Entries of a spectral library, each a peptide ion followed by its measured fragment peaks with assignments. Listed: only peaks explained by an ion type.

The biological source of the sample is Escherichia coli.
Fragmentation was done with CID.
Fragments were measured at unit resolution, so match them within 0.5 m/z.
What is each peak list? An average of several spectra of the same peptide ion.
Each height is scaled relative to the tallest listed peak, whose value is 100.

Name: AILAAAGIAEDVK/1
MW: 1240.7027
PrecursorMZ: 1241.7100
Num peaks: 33
440.20 12 b5
511.30 25 b6
540.30 22 a7
550.30 29 b7-H2O
561.30 61 y5
568.20 95 b7
569.30 19 b7 13C
653.30 23 a8
663.40 40 b8-H2O
674.40 17 y6
681.30 100 b8
682.30 23 b8 13C
731.40 68 y7
732.40 16 y7 13C
734.40 24 b9-H2O
752.30 44 b9
753.40 12 b9 13C
802.40 52 y8
803.40 15 y8 13C
863.50 12 b10-H2O
873.40 43 y9
874.40 13 y9 13C
881.30 28 b10
944.40 35 y10
945.40 12 y10 13C
978.40 18 b11-H2O
996.40 50 b11
997.40 16 b11 13C
1057.50 34 y11
1058.60 13 y11 13C
1077.50 22 b12-H2O
1095.40 27 b12
1223.60 55 prec-H2O
Assignment confidence: 99%

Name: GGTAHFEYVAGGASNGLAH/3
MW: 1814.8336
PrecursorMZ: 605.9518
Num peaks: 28
227.00 14 y2
392.30 31 y9^2+
397.10 27 y4
427.70 40 y10^2+
472.80 25 b9-H2O^2+
481.80 30 b9^2+
511.40 39 y5
517.30 86 b10^2+
545.80 91 b11^2+
574.20 52 b12^2+
598.40 40 y6
653.40 66 b14^2+
669.30 24 y7
708.30 18 y8-H2O
710.50 35 b15^2+
726.30 57 y8
727.30 23 y8 13C
739.20 24 b16^2+
765.50 16 y15^2+
783.40 100 y9
795.50 42 b17^2+
831.10 17 b18^2+
854.40 24 y10
855.60 12 y10 13C
863.40 19 b8
962.40 42 b9
963.40 31 b9 13C
1033.30 22 b10
Assignment confidence: 99%

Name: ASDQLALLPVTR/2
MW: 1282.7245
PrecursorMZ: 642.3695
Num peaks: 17
472.20 100 y4
473.30 16 y4 13C
497.10 3 b5-H2O
498.00 4 b5-NH3
499.10 1 b5-NH3 13C
515.20 7 b5
585.30 44 y5
698.40 27 y6
769.40 27 y7
770.50 7 y7 13C
794.40 7 b8-H2O
795.40 8 b8-NH3
796.30 2 b8-NH3 13C
812.30 58 b8
813.20 37 b8 13C
882.60 3 y8
883.40 2 y8 13C
Assignment confidence: 99%

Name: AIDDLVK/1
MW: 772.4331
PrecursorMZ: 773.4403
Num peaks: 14
359.20 25 y3
397.00 29 b4-H2O
415.00 100 b4
416.00 16 b4 13C
474.20 57 y4
475.30 12 y4 13C
500.10 35 a5
528.10 74 b5
529.20 16 b5 13C
589.20 30 y5
590.30 8 y5 13C
627.20 41 b6
628.20 8 b6 13C
755.30 30 prec-H2O
Assignment confidence: 99%

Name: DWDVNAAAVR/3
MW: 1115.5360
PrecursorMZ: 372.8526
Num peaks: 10
175.10 9 y1
208.70 14 y4^2+
274.30 31 y2
302.10 8 b2
327.20 7 y3-H2O
345.20 100 y3
351.00 30 y7^2+ or b6^2+
416.20 36 y4
487.20 9 y5
516.10 6 b4
Assignment confidence: 99%